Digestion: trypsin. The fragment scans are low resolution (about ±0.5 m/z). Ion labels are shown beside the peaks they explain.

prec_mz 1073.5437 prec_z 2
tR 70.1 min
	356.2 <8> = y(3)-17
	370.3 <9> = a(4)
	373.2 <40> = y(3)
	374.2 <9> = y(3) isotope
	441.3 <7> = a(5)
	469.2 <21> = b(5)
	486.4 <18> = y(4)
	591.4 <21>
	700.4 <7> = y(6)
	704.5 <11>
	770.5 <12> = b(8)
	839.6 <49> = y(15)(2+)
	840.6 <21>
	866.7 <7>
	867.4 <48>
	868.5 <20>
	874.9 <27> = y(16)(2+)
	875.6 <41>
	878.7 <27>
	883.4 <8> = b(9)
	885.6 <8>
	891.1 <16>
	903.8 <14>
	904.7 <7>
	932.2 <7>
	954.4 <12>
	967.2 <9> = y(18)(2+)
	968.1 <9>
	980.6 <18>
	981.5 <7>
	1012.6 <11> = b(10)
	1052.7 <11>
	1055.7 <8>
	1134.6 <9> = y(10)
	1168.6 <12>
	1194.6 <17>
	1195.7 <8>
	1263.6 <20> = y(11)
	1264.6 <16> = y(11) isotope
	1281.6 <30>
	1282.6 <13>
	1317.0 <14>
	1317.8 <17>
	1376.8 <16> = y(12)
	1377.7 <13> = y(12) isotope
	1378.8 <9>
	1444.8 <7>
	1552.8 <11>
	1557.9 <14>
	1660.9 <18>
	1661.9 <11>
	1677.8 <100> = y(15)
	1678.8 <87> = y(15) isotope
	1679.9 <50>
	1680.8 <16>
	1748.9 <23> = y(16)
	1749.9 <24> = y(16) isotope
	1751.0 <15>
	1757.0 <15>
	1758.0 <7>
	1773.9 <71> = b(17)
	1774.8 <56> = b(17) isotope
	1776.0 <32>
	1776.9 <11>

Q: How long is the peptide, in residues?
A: Number of residues: 20.

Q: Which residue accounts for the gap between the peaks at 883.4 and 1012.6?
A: Here the gap is 129.2, a match for glutamate (E) with its residue mass of 129.0.

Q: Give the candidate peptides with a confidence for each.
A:
1) VNAIAPGFIESDMTDVIPEK (99%)

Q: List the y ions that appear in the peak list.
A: y3, y4, y6, y10, y11, y12, y15, y16 and y18.

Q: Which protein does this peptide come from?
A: 3-oxoacyl-[acyl-carrier-protein] reductase (fabG, X5KF26, Streptococcus agalactiae), residues 178 to 197.

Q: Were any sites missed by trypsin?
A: None.